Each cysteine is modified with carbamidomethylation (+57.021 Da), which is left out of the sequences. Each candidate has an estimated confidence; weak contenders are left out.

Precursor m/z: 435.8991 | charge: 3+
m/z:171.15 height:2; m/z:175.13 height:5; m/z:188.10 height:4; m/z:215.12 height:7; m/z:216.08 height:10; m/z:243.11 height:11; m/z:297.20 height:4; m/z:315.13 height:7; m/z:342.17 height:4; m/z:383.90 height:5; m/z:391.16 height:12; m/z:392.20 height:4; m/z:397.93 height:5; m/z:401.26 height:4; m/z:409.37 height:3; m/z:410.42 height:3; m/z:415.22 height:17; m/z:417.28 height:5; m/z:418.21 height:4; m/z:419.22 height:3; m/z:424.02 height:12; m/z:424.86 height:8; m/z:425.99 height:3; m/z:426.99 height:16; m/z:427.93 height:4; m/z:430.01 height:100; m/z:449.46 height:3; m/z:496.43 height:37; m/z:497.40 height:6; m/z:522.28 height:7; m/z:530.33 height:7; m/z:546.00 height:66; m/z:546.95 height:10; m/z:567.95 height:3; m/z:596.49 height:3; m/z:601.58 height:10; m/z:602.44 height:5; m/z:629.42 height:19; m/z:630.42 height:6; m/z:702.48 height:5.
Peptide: NTVIKDLMSER
Confidence in the match: confident
Next best: -
Molecular formula: C54H96N16O19S
Calculated mass: 1304.6758 Da
Precursor error: -0.3 ppm
Share of listed intensity explained: 57%
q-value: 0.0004
Precursor neutral mass: 1304.675 Da
Order taken from the database: I4-L7, S9-E10
Annotation:
m/z:171.15 height:2 annotation:n/a; m/z:175.13 height:5 annotation:y1; m/z:188.10 height:4 annotation:a2; m/z:215.12 height:7 annotation:n/a; m/z:216.08 height:10 annotation:b2; m/z:243.11 height:11 annotation:n/a; m/z:297.20 height:4 annotation:b3-H2O; m/z:315.13 height:7 annotation:b3; m/z:342.17 height:4 annotation:n/a; m/z:383.90 height:5 annotation:n/a; m/z:391.16 height:12 annotation:y3; m/z:392.20 height:4 annotation:y3 isotope; m/z:397.93 height:5 annotation:n/a; m/z:401.26 height:4 annotation:n/a; m/z:409.37 height:3 annotation:n/a; m/z:410.42 height:3 annotation:n/a; m/z:415.22 height:17 annotation:n/a; m/z:417.28 height:5 annotation:n/a; m/z:418.21 height:4 annotation:n/a; m/z:419.22 height:3 annotation:n/a; m/z:424.02 height:12 annotation:n/a; m/z:424.86 height:8 annotation:n/a; m/z:425.99 height:3 annotation:n/a; m/z:426.99 height:16 annotation:n/a; m/z:427.93 height:4 annotation:n/a; m/z:430.01 height:100 annotation:precursor-H2O+++; m/z:449.46 height:3 annotation:n/a; m/z:496.43 height:37 annotation:y8++; m/z:497.40 height:6 annotation:n/a; m/z:522.28 height:7 annotation:y4; m/z:530.33 height:7 annotation:n/a; m/z:546.00 height:66 annotation:y9++; m/z:546.95 height:10 annotation:n/a; m/z:567.95 height:3 annotation:n/a; m/z:596.49 height:3 annotation:y10++; m/z:601.58 height:10 annotation:n/a; m/z:602.44 height:5 annotation:n/a; m/z:629.42 height:19 annotation:n/a; m/z:630.42 height:6 annotation:n/a; m/z:702.48 height:5 annotation:n/a.

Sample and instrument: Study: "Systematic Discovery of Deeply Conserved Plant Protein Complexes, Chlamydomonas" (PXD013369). This sample is of Chlamydomonas reinhardtii origin. Sample conditions: run type: fraction series; strain: UTEX 2337 (cell wall-less); material: whole cells; extract: nuclear extract (CelLytic PN kit); method: size exclusion fractionation (BioSep-SEC-s4000), Orbitrap Fusion; fraction: 27. The digestion used trypsin. The fragment scans are low resolution (about ±0.5 m/z).